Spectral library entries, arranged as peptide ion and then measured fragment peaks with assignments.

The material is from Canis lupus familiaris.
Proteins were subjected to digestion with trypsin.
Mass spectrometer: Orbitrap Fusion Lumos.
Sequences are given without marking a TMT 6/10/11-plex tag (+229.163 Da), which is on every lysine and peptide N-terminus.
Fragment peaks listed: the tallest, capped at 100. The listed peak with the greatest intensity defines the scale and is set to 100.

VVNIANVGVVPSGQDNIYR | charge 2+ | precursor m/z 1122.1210
107.323;3
118.139;4
143.237;4
146.707;4
150.899;4
154.177;4
158.092;7 (y1-NH3)
161.063;5
173.149;7
175.119;45 (y1)
186.153;6
189.404;4
192.477;5
230.170;91 (whole tag)
247.196;5
263.981;5
273.119;6 (int SGQ)
287.174;5
301.243;48 (a1)
310.665;5
321.157;6 (y2-NH3)
329.238;68 (b1)
358.228;43
363.740;6
370.172;9 (int PSGQ)
387.296;4
400.313;7 (a2)
428.307;41 (b2)
453.209;24
457.298;18
485.199;12 (int PSGQD)
514.354;12 (a3)
541.344;10
542.351;100 (b3)
548.284;8 (y4-NH3)
565.309;55 (y4)
582.214;6
586.340;37
588.744;6
599.243;12 (int PSGQDN)
627.439;25 (a4)
655.434;40 (b4)
698.313;6
699.425;27
712.329;8
726.473;37 (b5)
770.461;15
812.520;7 (a6)
840.516;41 (b6)
883.544;9
902.536;6
939.581;21 (b7)
989.477;8
996.606;27 (b8)
1032.478;15 (y9-NH3)
1049.502;68 (y9)
1054.443;26
1095.674;30 (b9)
1113.601;7 (parent-NH3++)
1148.564;23 (y10)
1169.480;7
1194.739;18 (b10)
1247.638;11 (y11)
1304.661;61 (y12)
1343.520;9
1403.726;19 (y13)
1500.751;9 (y14-NH3)
1517.766;27 (y14)
1588.808;44 (y15)
1626.724;6
1672.317;6
1701.900;12 (y16)
1815.933;24 (y17)
1885.828;6
1914.998;12 (y18)
Confidence in the match: 99%

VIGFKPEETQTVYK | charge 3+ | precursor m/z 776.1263
155.082;3
155.126;3
158.093;3
173.150;8
175.119;13
176.160;4
186.153;6
188.160;4
222.157;3
227.103;3 (int PE)
229.167;3
230.171;100 (whole tag)
248.181;2
287.192;4
301.244;25 (a1)
302.150;3
304.162;37
313.245;4
329.240;35 (b1)
344.214;3
356.146;2 (int PEE)
360.247;3
376.277;29 (y1)
385.222;3
388.241;10
414.328;3 (a2)
417.178;8
442.324;17 (b2)
459.313;3
487.309;11
499.347;9 (b3)
539.341;34 (y2)
544.329;3
560.365;3
562.357;6 (int GFK)
570.346;2
588.358;19
618.419;7 (a4)
638.409;13 (y3)
646.416;10 (b4)
663.442;7
675.442;5 (int IGFK)
703.306;4
720.334;8
738.945;4
739.458;16 (y4)
744.435;7
754.394;8
770.126;3 (parent-H2O+++)
774.515;2
788.455;2
804.485;9
821.557;3
831.492;4
832.481;15
846.551;4
848.557;7
867.517;5 (y5)
881.027;4
964.456;17
968.565;11 (y6)
975.678;8 (a5)
986.561;2
1003.674;19 (b5)
1065.501;5
1097.608;5 (y7)
1110.544;3
1164.572;2
1201.774;3 (a7)
1229.771;12 (b7)
1248.653;12
1265.623;2
1305.703;3 (y9-H2O)
1322.653;4
1323.704;23 (y9)
1330.821;5 (a8)
1358.814;11 (b8)
1377.688;3
1393.683;3
1396.697;15
1431.863;3 (a9)
1459.860;4 (b9)
1527.833;2
1533.832;5
1559.923;4 (a10)
1587.922;9 (b10)
1644.944;4
1670.964;6 (b11-H2O)
1680.959;4 (y10)
1688.968;13 (b11)
1770.020;3 (b12-H2O)
1788.046;4 (b12)
1885.052;7 (y12)
1952.114;3
1998.136;9 (y13)
2097.205;3
2169.245;10
2172.256;25
2282.356;3
2309.365;10
Confidence in the match: 99%

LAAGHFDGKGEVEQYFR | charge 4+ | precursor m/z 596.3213
103.268;3
110.071;54 (H immonium)
119.748;3
120.081;17 (F immonium)
144.797;4
147.963;37
147.983;34
153.726;4
159.640;4
161.859;4
162.539;4
167.093;5 (int GH-CO)
173.150;6
175.119;12 (y1)
176.183;4
185.029;4
195.087;5 (int GH)
215.059;4
230.170;24 (whole tag)
305.160;5 (y2-NH3)
307.842;4
313.177;6
315.258;6 (a1)
322.187;7 (y2)
326.210;20
343.254;11 (b1)
376.276;17
414.292;14 (b2)
421.254;6
467.225;9
485.328;31 (b3)
490.318;7
542.351;100 (b4)
587.358;7
590.661;10 (b13+++)
613.313;9 (y4)
651.414;7 (a5)
679.410;32 (b5)
717.444;9
772.437;6
826.993;5
841.418;6 (y6)
883.062;5
919.512;6
941.506;9 (b7)
1011.511;5 (y16-H2O++)
1027.490;8 (y8)
1191.711;28
1287.646;11
1441.765;37 (y10)
1541.850;9 (b11)
1550.745;10
1556.789;35 (y11)
1703.860;43 (y12)
2228.144;6
Confidence in the match: 99%

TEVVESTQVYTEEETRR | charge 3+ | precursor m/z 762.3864
101.071;7 (Q immonium)
102.055;12 (E immonium)
136.075;17 (Y immonium)
171.076;5 (int ST-H2O)
173.149;7
175.118;48 (y1)
189.086;7 (int ST)
216.637;8 (y3++)
229.117;12 (int EV)
230.169;36 (whole tag)
276.167;8
281.158;9 (y4++)
282.107;5
299.134;7 (int STQ-H2O)
303.222;5 (a1)
317.146;7 (int STQ)
328.185;5 (int EVV)
329.701;7
331.216;16 (b1)
345.678;15 (y5++)
376.275;8
394.222;13
410.200;5 (y6++)
415.241;6 (y3-NH3)
428.732;11
432.266;18 (y3)
460.259;41 (b2)
460.726;5 (y7++)
470.251;12
479.256;7
531.331;10 (a3)
544.282;10 (y4-NH3)
559.326;100 (b3)
630.398;6 (a4)
655.820;8 (y10++)
658.395;85 (b4)
673.320;8 (y5-NH3)
690.346;6 (y5)
722.424;10
730.410;24
741.709;11
746.328;11
752.715;7
759.443;5 (a5)
764.342;7
786.435;8
787.437;90 (b5)
802.364;11 (y6-NH3)
814.380;8 (y13++)
819.396;5 (y6)
846.470;6 (a6)
856.457;22 (b6-H2O)
860.406;7
863.913;11 (y14++)
865.370;6
874.467;34 (b6)
885.407;5
902.435;5 (y7-H2O)
903.412;27 (y7-NH3)
909.391;14
913.451;17 (y15++)
920.440;16 (y7)
927.402;14
931.494;6
939.498;8
957.504;28 (b7-H2O)
968.965;6 (y16-H2O++)
974.532;5
975.515;20 (b7)
992.545;7
1008.459;5
1023.466;14
1026.474;9
1028.491;6
1039.479;8
1041.474;9
1042.504;7
1056.006;7
1066.483;54 (y8-NH3)
1075.581;10 (a8)
1083.502;39 (y8)
1085.561;14 (b8-H2O)
1103.572;37 (b8)
1122.539;5
1165.544;22 (y9-NH3)
1182.568;10 (y9)
1202.642;11 (b9)
1276.582;6
1293.607;7 (y10-NH3)
1366.721;5
1471.655;6
1498.705;27 (y12)
1514.712;6
1954.926;18 (b15)
2094.984;6
2112.016;15
2127.011;8
2129.027;35
2241.110;30
2267.130;22
Confidence in the match: 99%